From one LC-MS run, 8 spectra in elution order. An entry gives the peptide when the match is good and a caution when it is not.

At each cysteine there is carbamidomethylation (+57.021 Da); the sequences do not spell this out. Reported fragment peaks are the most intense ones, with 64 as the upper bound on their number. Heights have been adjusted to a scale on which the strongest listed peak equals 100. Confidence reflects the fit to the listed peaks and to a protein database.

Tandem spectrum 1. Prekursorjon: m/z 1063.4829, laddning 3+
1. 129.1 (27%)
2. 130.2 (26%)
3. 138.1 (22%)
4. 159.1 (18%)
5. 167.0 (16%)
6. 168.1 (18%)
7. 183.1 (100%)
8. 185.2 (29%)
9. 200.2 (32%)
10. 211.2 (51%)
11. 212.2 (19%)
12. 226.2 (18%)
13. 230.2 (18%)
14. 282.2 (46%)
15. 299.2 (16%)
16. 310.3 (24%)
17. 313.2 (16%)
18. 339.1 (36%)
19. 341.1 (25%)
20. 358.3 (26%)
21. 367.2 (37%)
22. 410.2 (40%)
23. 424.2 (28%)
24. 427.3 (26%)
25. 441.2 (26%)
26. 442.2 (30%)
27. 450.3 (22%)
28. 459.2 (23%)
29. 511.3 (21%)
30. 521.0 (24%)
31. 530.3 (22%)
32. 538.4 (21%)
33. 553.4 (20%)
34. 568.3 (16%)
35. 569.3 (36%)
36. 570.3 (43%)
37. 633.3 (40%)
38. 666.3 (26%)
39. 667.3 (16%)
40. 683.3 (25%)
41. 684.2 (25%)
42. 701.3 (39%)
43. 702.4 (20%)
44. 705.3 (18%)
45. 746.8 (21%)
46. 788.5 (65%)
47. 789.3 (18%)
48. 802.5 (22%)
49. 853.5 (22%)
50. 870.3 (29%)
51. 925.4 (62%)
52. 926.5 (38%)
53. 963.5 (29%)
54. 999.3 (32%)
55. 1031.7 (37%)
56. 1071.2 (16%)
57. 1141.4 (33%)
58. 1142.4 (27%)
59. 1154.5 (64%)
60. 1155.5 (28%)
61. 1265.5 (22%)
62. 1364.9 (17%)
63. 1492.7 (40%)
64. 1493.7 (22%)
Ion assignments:
ion	m/z
y3	367.2
y4	530.3
y7	788.5
y8	925.4
y9^2	521.0
y11	1154.5
y14	1492.7
y14^2	746.8
b2	230.2
b4	459.2
y1-H2O	129.1
y12-NH3	1265.5
b4-H2O	441.2
b4-NH3	442.2
b5-H2O	569.3
b7-NH3	870.3
b10-H2O	1141.4
b6-H2O or y6-H2O	683.3
y6 or b6	701.3
W immonium	159.1
y7 isotope	789.3
y8 isotope	926.5
b10-H2O isotope	1142.4
y11 isotope	1155.5
y14 isotope	1493.7
Possible identities:
* QTN(deam)NQNWGSQPIAQQPLQGGDHSGNYGYK [tentative, 40%]
* QTNN(deam)QNWGSQPIAQQPLQGGDHSGNYGYK [tentative, 40%]

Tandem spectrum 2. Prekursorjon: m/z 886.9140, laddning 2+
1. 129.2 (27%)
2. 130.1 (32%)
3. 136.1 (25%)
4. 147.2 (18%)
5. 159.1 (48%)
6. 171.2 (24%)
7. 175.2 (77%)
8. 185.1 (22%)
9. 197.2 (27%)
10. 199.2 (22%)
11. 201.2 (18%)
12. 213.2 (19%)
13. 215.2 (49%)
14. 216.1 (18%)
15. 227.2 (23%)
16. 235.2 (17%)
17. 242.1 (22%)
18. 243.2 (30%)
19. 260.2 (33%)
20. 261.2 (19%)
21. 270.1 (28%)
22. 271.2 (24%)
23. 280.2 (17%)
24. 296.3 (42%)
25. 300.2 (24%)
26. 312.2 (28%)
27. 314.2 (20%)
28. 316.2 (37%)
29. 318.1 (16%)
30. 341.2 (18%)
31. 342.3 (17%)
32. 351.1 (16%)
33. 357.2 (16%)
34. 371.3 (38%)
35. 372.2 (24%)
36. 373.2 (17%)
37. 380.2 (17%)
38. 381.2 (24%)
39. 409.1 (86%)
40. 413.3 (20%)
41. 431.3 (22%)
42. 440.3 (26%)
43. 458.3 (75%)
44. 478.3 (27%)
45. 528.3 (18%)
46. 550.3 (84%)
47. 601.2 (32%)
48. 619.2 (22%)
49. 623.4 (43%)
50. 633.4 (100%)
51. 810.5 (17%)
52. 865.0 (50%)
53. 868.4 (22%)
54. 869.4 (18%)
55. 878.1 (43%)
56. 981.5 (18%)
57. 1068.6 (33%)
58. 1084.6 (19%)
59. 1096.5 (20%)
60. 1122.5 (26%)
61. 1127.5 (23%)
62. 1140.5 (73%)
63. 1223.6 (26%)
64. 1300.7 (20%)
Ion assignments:
ion	m/z
y1	175.2
y5	633.4
y10	1122.5
y11	1223.6
b2	215.2
b3	314.2
b4	413.3
b5	550.3
b11	1140.5
y2-NH3	318.1
y3-H2O	431.3
b2-H2O	197.2
b3-H2O	296.3
a6	623.4
precursor-H2O^2	878.1
Y immonium	136.1
Possible identities:
* LTVVDTPGYGDAINCR, carrying a sodium ion in place of a proton (+21.982 Da) at an undetermined site [tentative, 40%]

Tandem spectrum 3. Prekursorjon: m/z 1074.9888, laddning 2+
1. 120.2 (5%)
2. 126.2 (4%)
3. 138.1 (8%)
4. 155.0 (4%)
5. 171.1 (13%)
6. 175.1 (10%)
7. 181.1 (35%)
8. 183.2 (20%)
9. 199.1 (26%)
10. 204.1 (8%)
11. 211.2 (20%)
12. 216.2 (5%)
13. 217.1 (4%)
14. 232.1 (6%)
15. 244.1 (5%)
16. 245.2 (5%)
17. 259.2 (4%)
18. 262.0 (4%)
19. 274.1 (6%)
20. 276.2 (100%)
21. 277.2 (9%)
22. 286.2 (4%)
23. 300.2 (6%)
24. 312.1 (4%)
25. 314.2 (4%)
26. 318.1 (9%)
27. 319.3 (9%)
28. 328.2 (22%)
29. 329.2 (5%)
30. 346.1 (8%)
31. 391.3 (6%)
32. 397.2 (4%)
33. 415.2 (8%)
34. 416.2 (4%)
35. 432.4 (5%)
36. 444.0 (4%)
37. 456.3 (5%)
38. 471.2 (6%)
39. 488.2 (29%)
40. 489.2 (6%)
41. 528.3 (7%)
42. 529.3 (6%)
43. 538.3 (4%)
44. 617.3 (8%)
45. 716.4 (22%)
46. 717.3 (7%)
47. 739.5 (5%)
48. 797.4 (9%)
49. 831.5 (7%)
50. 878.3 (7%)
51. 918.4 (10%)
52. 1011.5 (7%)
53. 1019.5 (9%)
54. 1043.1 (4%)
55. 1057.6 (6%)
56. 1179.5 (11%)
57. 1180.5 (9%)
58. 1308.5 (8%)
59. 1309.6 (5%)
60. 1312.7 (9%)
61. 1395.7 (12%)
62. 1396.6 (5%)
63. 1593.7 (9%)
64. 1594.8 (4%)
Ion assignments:
ion	m/z
y1	175.1
y2	276.2
y4	488.2
y5	617.3
y6	716.4
y7	831.5
y8	918.4
y9	1019.5
y10	1179.5
y11	1308.5
y12	1395.7
y14	1593.7
y14^2	797.4
b2	211.2
y2-NH3	259.2
y4-NH3	471.2
b5-H2O	538.3
a2	183.2
a5	528.3
F immonium	120.2
y4 isotope	489.2
y6 isotope	717.3
y10 isotope	1180.5
y11 isotope	1309.6
y12 isotope	1396.6
y14 isotope	1594.8
Possible identities:
* PLPTFPTSECTSDVEPDTR [confident, 99%]

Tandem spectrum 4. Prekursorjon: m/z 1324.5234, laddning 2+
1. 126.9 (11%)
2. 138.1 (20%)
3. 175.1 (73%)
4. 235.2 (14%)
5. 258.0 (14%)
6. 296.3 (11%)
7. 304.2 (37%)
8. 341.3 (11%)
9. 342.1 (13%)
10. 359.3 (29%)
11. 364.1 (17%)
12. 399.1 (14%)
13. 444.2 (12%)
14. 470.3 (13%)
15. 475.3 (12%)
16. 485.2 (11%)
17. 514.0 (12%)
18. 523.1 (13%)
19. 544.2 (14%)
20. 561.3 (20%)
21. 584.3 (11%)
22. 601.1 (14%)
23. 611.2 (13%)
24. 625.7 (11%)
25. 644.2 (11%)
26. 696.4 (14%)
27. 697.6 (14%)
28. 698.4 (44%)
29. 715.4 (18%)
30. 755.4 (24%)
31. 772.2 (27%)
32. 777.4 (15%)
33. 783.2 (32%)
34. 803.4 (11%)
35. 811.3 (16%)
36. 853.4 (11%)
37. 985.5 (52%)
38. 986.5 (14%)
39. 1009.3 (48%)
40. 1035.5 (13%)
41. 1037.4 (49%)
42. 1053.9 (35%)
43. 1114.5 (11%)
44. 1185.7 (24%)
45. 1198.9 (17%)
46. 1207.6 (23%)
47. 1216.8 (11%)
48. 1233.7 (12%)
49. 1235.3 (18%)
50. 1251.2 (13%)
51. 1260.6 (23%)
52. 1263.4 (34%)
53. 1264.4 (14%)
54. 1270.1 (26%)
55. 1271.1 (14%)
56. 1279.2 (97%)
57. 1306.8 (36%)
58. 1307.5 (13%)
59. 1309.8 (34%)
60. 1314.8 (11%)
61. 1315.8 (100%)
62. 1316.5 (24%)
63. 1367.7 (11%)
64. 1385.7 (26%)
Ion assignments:
ion	m/z
y1	175.1
y2	304.2
y4	561.3
y6	715.4
y7	772.2
y10	985.5
y11	1114.5
y12	1185.7
y13	1314.8
y14	1385.7
y20^2	1053.9
y22^2	1207.6
y23^2	1251.2
b2	235.2
b8	1037.4
b10	1263.4
y4-NH3	544.2
y6-NH3	698.4
y7-NH3	755.4
y14-H2O	1367.7
b3-H2O	364.1
b11-H2O	1316.5
a8	1009.3
a10	1235.3
precursor-H2O^2	1315.8
y10 isotope	986.5
b10 isotope	1264.4
Possible identities:
* FSFCCSPEPEAEAEAAAGPGPCER plus a sodium ion in place of a proton (+21.982 Da), site not determined [fairly confident, 90%]

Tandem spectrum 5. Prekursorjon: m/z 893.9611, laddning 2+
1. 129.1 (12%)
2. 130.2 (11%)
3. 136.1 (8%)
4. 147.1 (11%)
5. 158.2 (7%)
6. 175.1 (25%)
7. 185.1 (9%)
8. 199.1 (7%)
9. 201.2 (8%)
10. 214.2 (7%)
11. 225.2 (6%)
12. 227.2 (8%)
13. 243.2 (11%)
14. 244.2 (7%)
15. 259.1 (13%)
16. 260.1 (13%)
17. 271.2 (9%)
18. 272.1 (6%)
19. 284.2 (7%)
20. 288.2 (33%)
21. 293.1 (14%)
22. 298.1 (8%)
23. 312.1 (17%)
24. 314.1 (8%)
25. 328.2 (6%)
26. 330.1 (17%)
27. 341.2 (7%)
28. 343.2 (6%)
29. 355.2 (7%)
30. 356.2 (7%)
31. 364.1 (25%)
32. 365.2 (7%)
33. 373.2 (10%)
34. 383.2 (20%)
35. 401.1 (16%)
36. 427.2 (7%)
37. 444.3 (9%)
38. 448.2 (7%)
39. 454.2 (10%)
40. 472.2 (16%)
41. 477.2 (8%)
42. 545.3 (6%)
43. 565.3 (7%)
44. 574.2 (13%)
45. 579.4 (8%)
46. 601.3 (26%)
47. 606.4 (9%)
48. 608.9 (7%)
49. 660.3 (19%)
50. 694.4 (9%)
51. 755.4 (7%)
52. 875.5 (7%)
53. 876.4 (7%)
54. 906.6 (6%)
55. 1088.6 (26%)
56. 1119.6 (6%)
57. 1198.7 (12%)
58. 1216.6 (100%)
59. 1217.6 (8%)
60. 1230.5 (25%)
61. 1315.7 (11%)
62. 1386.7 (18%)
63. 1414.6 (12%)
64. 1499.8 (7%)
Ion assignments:
ion	m/z
y1	147.1
y2	260.1
y4	444.3
y6	694.4
y8	906.6
y11	1119.6
y12	1216.6
y12^2	608.9
y13	1315.7
y14	1386.7
b2	259.1
b3	330.1
b4	401.1
b5	472.2
b13	1230.5
b15	1414.6
y1-H2O	129.1
y2-NH3	243.2
y3-H2O	355.2
y3-NH3	356.2
y4-NH3	427.2
y12-H2O	1198.7
b3-H2O	312.1
b4-H2O	383.2
b5-H2O	454.2
a16	1499.8
y3 or a4	373.2
y12 isotope	1217.6
Possible identities:
* EEAAAVPAAAPDDLALLK, carrying a sodium ion in place of a proton (+21.982 Da) at an undetermined site [fairly confident, 90%]

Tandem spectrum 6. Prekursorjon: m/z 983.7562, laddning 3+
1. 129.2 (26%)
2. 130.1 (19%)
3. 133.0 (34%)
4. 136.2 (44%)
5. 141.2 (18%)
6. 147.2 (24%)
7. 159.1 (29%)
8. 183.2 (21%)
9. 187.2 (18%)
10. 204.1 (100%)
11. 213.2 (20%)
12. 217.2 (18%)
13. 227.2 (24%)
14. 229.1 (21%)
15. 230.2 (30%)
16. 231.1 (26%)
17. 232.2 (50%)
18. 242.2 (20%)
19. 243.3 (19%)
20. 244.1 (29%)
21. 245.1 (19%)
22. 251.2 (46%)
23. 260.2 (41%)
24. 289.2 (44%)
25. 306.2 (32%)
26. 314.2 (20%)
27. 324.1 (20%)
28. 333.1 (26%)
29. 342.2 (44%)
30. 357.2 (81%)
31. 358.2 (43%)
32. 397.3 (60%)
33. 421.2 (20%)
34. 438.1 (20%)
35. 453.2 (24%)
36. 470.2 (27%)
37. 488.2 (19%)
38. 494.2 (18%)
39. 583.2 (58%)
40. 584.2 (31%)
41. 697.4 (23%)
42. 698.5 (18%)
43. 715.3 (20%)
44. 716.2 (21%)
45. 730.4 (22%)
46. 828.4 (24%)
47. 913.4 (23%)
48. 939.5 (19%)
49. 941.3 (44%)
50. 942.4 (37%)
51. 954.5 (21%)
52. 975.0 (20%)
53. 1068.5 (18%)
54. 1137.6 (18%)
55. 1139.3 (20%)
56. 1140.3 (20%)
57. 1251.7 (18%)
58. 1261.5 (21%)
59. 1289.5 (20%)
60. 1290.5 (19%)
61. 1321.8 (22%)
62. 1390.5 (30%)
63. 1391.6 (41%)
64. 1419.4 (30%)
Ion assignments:
ion	m/z
y1	147.2
y2	260.2
y3	397.3
y4	583.2
y5	697.4
y7	939.5
y7^2	470.2
y8	1068.5
b2	232.2
b3	289.2
b6	715.3
b7	828.4
b11	1289.5
y1-H2O	129.2
y2-H2O	242.2
a1	133.0
a2	204.1
a4	421.2
a8	913.4
a11	1261.5
b8 or b16^2	941.3
Y immonium	136.2
W immonium	159.1
b11 isotope	1290.5
Possible identities:
* CAGCDELIFSNEYTQAENQNWHLK with a sodium ion in place of a proton (+21.982 Da); the site is not settled [fairly confident, 90%]

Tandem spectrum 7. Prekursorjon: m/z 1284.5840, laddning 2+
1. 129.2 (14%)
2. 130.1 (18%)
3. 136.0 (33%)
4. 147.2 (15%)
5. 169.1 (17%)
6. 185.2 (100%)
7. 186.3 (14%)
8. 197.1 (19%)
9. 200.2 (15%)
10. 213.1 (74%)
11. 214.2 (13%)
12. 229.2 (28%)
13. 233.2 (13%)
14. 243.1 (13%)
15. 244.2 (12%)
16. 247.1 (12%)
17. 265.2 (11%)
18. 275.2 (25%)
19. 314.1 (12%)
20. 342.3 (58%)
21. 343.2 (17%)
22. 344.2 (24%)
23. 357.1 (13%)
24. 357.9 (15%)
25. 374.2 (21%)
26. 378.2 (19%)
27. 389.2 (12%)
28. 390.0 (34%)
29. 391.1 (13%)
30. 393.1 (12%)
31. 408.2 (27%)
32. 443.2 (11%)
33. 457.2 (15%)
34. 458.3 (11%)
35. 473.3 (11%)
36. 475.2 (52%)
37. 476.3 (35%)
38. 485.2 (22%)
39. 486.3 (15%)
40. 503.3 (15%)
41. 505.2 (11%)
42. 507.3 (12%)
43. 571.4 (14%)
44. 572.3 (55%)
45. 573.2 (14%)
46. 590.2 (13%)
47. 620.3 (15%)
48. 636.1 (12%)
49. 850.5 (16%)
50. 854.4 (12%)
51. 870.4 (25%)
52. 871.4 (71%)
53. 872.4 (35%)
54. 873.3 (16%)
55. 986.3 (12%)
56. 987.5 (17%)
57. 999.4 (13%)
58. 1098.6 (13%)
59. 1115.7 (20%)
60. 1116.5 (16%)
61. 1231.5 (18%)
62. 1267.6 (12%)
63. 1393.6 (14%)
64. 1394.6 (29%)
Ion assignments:
ion	m/z
y1	147.2
y3	374.2
y8	986.3
y9	1115.7
y11	1393.6
b2	213.1
b3	342.3
b4	505.2
b5	620.3
y1-H2O	129.2
y1-NH3	130.1
y4-NH3	485.2
y9-NH3	1098.6
a2	185.2
a3	314.1
Y immonium	136.0
y9 isotope	1116.5
Possible identities:
* LVEYDIDEVVYDEDSPYQNIK + a sodium ion in place of a proton (+21.982 Da) (site open) [tentative, 40%]

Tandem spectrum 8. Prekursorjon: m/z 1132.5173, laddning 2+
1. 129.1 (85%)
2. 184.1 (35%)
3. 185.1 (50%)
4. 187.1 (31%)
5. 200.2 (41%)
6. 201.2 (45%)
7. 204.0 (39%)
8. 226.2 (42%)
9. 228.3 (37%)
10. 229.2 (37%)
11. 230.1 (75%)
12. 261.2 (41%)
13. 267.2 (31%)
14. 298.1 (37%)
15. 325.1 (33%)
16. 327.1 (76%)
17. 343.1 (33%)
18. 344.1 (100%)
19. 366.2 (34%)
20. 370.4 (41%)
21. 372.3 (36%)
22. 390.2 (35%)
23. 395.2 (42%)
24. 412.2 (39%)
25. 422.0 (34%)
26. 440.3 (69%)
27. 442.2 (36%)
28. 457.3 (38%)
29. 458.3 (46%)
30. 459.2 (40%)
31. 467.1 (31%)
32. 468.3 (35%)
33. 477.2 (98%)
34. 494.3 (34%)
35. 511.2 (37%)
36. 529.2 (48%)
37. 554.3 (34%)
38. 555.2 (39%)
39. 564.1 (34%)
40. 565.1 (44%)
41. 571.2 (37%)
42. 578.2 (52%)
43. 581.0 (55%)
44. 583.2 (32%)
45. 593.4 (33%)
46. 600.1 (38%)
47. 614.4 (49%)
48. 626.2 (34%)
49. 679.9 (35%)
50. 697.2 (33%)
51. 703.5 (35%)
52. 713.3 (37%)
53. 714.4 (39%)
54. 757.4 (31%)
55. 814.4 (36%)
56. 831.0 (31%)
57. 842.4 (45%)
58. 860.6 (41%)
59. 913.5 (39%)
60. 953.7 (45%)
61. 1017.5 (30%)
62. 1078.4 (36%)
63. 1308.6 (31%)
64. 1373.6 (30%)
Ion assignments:
ion	m/z
y2	261.2
y3	390.2
y4	477.2
y5	578.2
y11	1308.6
y18^2	1017.5
b2	230.1
b3	344.1
b4	457.3
b7	714.4
y1-H2O	129.1
b3-NH3	327.1
b5-NH3	555.2
b6-NH3	626.2
Possible identities:
* NN(deam)NIDAAIENIENM(ox)LTSENK [tentative, 40%]
* N(deam)NNIDAAIENIENM(ox)LTSENK [doubtful, 25%]
* NNN(deam)IDAAIENIENM(ox)LTSENK [doubtful, 20%]

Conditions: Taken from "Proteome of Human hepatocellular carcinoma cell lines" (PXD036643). Source species: Homo sapiens. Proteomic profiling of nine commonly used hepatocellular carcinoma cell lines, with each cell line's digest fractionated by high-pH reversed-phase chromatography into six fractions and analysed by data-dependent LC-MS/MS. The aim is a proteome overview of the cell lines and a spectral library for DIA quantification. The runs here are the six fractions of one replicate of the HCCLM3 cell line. Recorded for this sample: run type: fraction series; strain: HCCLM3; material: cultured cells; health: hepatocellular carcinoma; medium: DMEM with 10% fetal bovine serum; extract: whole-cell lysate tryptic peptides, high-pH reversed-phase fractionated; fraction: 3. The proteins underwent trypsin digestion. Instrument used: Q Exactive HF. Fragmentation used: HCD. Fragments were measured at unit resolution, so match them within 0.5 m/z.